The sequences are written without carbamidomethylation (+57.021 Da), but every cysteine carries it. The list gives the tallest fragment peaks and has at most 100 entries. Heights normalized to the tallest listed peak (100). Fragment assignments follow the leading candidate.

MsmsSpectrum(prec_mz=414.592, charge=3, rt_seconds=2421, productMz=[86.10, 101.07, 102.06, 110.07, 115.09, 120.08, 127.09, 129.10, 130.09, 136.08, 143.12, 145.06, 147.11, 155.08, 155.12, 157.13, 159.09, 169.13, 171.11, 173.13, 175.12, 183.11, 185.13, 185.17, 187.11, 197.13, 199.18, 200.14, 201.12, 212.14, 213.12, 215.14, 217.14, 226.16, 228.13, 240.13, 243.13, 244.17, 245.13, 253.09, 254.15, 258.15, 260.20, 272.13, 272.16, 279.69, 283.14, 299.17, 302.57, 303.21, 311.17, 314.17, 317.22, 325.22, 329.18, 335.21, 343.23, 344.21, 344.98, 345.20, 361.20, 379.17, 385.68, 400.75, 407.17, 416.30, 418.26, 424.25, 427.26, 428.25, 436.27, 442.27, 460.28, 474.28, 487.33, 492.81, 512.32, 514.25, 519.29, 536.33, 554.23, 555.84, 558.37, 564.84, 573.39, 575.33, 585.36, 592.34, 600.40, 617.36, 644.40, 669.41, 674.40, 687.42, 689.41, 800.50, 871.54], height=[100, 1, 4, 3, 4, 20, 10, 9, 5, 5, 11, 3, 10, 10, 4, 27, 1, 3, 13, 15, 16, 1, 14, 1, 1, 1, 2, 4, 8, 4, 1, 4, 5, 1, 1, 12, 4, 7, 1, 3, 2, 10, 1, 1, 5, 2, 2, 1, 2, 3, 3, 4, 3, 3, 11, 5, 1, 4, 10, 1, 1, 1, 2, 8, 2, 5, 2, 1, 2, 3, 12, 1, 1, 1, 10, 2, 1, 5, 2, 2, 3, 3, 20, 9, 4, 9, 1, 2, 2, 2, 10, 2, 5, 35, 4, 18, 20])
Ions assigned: 175.12 is y1 +R | 303.21 is y2 +K | 416.30 is y3 +L | 487.33 is y4 +A | 558.37 is y5 +A | 279.69 is y5++ | 687.42 is y6 +Q[+0.9840] | 344.21 is y6++ | 800.50 is y7 +I | 400.75 is y7++ | 871.54 is y8 +A | 436.27 is y8++ | 492.81 is y9++ +I | 536.33 is y10++ +S | 564.84 is y11++ +G | 171.11 is b2 +LG | 258.15 is b3 +S | 442.27 is b5 +IA | 200.14 is y3-NH3++ | 555.84 is y11-H2O++ | 240.13 is b3-H2O | 424.25 is b5-H2O | 143.12 is a2 | 145.06 is internal GS | 157.13 is internal IA-CO | 173.13 is internal SI-CO | 183.11 is internal SI-H2O | 185.13 is internal IA | 201.12 is internal SI | 215.14 is internal IQ[+0.9840]-CO | 243.13 is internal IQ[+0.9840] | 254.15 is internal SIA-H2O | 272.16 is internal SIA | 314.17 is internal AIQ[+0.9840] | 329.18 is internal GSIA | 86.10 is Imm-L/I
Putative peptide: LGSIAIQ[+0.9840]AALKR (0.99)
Mods: deamidation on Q7
Explained intensity: 66%

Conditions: Digestion enzyme: trypsin. Data were collected on Q Exactive HF.